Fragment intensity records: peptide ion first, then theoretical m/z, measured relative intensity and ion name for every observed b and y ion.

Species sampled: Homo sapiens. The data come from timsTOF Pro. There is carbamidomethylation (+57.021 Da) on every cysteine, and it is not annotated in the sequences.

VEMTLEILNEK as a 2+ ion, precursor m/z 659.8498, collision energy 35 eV
(390.198,999) "y3"
(503.282,601) "y4"
(574.291,739) "b5"
(616.366,524) "y5"
(703.333,326) "b6"
(745.409,232) "y6"
(858.493,464) "y7"
(959.541,292) "y8"
(1043.544,110) "b9"
(1090.581,712) "y9"
(1219.624,425) "y10"